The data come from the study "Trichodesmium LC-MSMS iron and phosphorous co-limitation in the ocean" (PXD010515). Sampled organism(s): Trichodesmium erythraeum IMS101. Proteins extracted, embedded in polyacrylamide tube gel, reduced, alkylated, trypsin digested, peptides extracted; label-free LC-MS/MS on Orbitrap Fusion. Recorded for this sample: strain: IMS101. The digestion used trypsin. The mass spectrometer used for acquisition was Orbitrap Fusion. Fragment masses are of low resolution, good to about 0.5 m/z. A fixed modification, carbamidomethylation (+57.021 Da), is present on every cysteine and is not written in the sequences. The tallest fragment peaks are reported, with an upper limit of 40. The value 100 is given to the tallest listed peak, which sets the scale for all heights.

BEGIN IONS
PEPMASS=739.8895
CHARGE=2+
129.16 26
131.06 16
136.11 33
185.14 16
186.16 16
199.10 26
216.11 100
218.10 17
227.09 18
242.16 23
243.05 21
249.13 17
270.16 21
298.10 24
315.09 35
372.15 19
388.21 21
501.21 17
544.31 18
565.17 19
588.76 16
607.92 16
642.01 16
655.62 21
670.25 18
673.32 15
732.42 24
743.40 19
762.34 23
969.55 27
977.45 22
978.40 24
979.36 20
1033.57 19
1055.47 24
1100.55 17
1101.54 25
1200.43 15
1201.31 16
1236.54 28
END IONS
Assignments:
218.10,y2 +AK
388.21,y4 +GL
501.21,y5 +L
762.34,y7 +NM(+15.99)
1033.57,y10 +GTL
216.11,b2 +TN
315.09,b3 +V
978.40,b9
129.16,y1-H2O
199.10,b2-NH3
298.10,b3-NH3
Best match: TNVMGTLNM(+15.99)LGLAK
Conf.: 98%
Alternative assignments: none close
PTMs: oxidation on M9; Calculated monoisotopic mass: 1477.7633 Da; Share of listed intensity explained: 36%; Backbone bonds with an ion: 7 of 13; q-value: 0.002; Neutral mass: 1477.764 Da